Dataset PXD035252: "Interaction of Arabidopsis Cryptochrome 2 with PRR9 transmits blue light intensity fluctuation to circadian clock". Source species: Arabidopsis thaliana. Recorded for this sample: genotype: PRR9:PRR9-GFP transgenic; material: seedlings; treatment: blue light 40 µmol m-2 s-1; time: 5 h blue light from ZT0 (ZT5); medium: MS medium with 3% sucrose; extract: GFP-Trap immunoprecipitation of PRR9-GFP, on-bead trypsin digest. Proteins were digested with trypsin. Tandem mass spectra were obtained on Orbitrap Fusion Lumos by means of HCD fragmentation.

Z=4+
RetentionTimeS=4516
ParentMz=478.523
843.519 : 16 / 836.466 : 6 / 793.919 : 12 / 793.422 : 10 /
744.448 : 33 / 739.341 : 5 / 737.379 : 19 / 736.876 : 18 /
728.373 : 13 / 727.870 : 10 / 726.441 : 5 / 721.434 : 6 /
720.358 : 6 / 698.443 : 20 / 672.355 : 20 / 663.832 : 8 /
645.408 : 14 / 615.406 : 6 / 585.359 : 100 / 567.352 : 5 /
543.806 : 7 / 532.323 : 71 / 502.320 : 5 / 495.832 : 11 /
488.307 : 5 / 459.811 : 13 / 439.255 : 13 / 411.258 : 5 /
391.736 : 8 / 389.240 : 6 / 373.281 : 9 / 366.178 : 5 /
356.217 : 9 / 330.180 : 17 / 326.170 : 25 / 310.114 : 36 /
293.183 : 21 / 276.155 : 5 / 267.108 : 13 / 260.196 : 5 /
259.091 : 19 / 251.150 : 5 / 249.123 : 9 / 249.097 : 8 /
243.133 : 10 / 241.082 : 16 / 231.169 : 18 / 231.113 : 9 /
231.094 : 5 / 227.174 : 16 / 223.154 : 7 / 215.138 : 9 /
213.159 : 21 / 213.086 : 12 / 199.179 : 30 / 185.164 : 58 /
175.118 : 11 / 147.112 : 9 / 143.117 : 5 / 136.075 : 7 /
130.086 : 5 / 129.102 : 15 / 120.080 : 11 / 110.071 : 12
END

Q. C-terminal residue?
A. K (lysine).

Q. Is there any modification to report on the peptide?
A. Nope.

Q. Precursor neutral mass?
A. 1910.063 Da, which is the difference m/z − 1.00728 multiplied by 4.

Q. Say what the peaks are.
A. 110.071 [immonium H], 120.080 [immonium F], 129.102 [y_1-H2O+], 130.086 [y_1-NH3+], 147.112 [y_1+], 199.179 [a_2+], 227.174 [b_2+], 543.806 [y_9++], 672.355 [y_12++], 721.434 [y_6+], 727.870 [y_13-H2O++], 728.373 [y_13-H2O++ 13C], 736.876 [y_13++], 737.379 [y_13++ 13C], 793.422 [y_14++], 793.919 [y_14++ 13C], 836.466 [y_7+]

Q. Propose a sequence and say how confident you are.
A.
1) LLVLEAADHLDKFGNKK - 99%
Probable co-eluting peptide: IVEILLEK (2+, m/z 478.81): 213.159 [b_2+], 276.155 [y_2+], 389.240 [y_3+], 502.320 [y_4+], 615.406 [y_5+], 744.448 [y_6+], 843.519 [y_7+]